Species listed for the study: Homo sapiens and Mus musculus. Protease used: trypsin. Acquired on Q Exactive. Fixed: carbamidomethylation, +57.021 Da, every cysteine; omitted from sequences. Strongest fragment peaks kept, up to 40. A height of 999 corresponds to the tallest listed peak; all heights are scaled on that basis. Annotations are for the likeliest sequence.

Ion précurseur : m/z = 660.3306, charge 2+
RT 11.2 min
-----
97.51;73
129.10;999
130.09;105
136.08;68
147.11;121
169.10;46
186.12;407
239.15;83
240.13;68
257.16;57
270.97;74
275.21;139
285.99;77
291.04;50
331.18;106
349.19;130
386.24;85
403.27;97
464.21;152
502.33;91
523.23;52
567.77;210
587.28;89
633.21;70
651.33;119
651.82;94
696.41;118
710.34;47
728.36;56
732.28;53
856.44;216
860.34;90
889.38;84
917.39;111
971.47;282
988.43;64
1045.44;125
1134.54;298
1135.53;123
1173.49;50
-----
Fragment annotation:
| m/z | ion |
|---|---|
| 129.10 | y1-H2O |
| 186.12 | b2 |
| 1134.54 | y9 |
| 971.47 | y8 |
| 856.44 | y7 |
| 567.77 | y9(2+) |
| 464.21 | b4 |
| 275.21 | y2 |
| 349.19 | b3 |
| 1045.44 | b9 |
| 147.11 | y1 |
| 651.33 | prec-H2O(2+) |
| 696.41 | y6 |
| 917.39 | b8 |
| 331.18 | b3-H2O |
| 130.09 | y1-NH3 |
| 403.27 | y3 |
| 651.82 | prec-NH3(2+) |
| 502.33 | y4 |
| 587.28 | b10(2+) |
| 386.24 | y3-NH3 |
| 136.08 | Y immonium |
| 257.16 | int. QK |
| 523.23 | b9(2+) |
| 169.10 | b2-NH3 |
Candidate: GKYDCGHVQKK
Probability: 99%
Molecular formula: C56H90N18O17S
Monoisotopic mass: 1318.6452 Da
Matched intensity: 80%
Bonds covered: 8 of 10
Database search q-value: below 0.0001
Precursor neutral mass: 1318.647 Da